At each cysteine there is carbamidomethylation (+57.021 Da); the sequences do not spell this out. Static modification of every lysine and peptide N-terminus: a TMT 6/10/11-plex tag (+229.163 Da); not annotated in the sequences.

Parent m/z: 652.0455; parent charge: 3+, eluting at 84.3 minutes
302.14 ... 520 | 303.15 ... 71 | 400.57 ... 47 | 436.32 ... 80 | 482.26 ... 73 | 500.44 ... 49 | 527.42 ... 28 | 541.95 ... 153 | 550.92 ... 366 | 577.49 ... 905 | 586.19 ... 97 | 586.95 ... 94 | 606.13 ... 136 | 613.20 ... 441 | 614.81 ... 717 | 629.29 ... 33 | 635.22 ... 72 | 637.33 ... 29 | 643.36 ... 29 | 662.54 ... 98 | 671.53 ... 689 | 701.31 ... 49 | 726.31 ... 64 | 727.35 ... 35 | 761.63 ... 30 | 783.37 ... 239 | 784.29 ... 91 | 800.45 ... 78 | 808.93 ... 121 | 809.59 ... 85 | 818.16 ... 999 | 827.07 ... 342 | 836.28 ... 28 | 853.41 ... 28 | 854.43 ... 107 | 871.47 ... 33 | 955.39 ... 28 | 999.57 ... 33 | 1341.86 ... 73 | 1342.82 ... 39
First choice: IASSIVAQTAGIPTLPW - 99%
Modifications: only the fixed ones
Elemental formula: C88[13C]4H149N20[15N]O25
Monoisotopic mass: 1953.1138 Da
Precursor error: +0.4 ppm
Matched intensity: 90%
Protein: Acetyl-CoA carboxylase 1 (ACACA, Q13085)
Protein positions: 244-260
Neutral mass: 1953.115 Da
Termini: one end was not made by the enzyme
Order taken from the database: I1-I5, P13-L15, P16-W17
Fragment annotation:
302.14 ... 520 <y2> | 303.15 ... 71 <n/a> | 400.57 ... 47 <n/a> | 436.32 ... 80 <b7++> | 482.26 ... 73 <n/a> | 500.44 ... 49 <b8++> | 527.42 ... 28 <n/a> | 541.95 ... 153 <b9-H2O++> | 550.92 ... 366 <b9++> | 577.49 ... 905 <b10-H2O++> | 586.19 ... 97 <b10++> | 586.95 ... 94 <n/a> | 606.13 ... 136 <b11-H2O++> | 613.20 ... 441 <y5> | 614.81 ... 717 <b11++> | 629.29 ... 33 <n/a> | 635.22 ... 72 <n/a> | 637.33 ... 29 <n/a> | 643.36 ... 29 <n/a> | 662.54 ... 98 <b12-H2O++> | 671.53 ... 689 <b12++> | 701.31 ... 49 <b5> | 726.31 ... 64 <y6> | 727.35 ... 35 <y6 iso1> | 761.63 ... 30 <n/a> | 783.37 ... 239 <y7> | 784.29 ... 91 <y7 iso1> | 800.45 ... 78 <b6> | 808.93 ... 121 <n/a> | 809.59 ... 85 <n/a> | 818.16 ... 999 <b15-H2O++> | 827.07 ... 342 <b15++> | 836.28 ... 28 <n/a> | 853.41 ... 28 <b7-H2O> | 854.43 ... 107 <y8> | 871.47 ... 33 <b7> | 955.39 ... 28 <y9> | 999.57 ... 33 <b8> | 1341.86 ... 73 <b12> | 1342.82 ... 39 <b12 iso1>

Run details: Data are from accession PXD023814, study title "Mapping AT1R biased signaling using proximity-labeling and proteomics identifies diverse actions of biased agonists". The specimen is from Homo sapiens. Recorded for this sample: material: cells (streptavidin-enriched proximity-labeled proteins); genotype: doxycycline-inducible AT1R-APEX overexpression; extract: biotin-streptavidin enrichment; method: TMT multiplexed labeling, Orbitrap. Proteins were cut into peptides with trypsin. These are CID spectra. Fragment masses are of low resolution, good to about 0.5 m/z.